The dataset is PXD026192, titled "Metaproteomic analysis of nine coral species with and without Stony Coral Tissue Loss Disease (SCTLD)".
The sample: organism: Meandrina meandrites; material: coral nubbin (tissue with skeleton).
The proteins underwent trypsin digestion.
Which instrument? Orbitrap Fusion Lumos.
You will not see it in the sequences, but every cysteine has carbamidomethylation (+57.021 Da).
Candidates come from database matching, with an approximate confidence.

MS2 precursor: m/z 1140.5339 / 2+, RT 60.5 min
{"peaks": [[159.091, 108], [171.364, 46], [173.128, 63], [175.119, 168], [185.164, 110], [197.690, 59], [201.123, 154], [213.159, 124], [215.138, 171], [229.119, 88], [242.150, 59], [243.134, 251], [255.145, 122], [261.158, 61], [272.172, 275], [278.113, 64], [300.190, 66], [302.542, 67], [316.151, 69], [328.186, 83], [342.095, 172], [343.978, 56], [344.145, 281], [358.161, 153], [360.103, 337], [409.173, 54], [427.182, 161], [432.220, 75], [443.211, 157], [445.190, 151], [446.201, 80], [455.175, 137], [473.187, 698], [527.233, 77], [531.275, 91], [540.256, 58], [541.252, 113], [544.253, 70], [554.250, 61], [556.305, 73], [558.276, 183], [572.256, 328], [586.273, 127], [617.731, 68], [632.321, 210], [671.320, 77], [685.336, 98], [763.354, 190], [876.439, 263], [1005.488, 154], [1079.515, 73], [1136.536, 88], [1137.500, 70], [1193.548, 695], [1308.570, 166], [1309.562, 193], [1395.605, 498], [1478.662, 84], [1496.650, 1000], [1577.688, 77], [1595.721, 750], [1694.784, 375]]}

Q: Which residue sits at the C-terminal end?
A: R, that is, arginine.

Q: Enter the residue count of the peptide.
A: 20 residues in total.

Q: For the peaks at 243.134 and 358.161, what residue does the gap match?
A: The gap is 115.027, which matches aspartate (D), residue mass 115.027.

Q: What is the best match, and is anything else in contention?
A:
* IEDDIVVTSDGMELMTCVPR | very strong

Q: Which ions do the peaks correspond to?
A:
y1 175.119
y2 272.172
y4 531.275
y5 632.321
y6 763.354
y7 876.439
y8 1005.488
y9 1136.536
y10 1193.548
y11 1308.570
y12 1395.605
y13 1496.650
y14 1595.721
y15 1694.784
b2 243.134
b3 358.161
b4 473.187
b5 586.273
b6 685.336
y2-NH3 255.145
y13-H2O 1478.662
y14-H2O 1577.688
b4-H2O 455.175
a2 215.138
a4 445.190
a5 558.276
int(VT-CO) 173.128
int(IV-CO) 185.164
int(VT) 201.123
int(IV) 213.159
int(DI) 229.119
int(VVT) 300.190
int(DIV) 328.186
int(EDD-H2O) 342.095
int(DDI) 344.145
int(EDD) 360.103
int(DDIV) 443.211

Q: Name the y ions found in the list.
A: y1, y2, y4, y5, y6, y7, y8, y9, y10, y11, y12, y13, y14 and y15.

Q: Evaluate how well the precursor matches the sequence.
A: The theoretical m/z is 1140.5315, which gives an error of +2.1 ppm.

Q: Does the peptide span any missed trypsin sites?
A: None.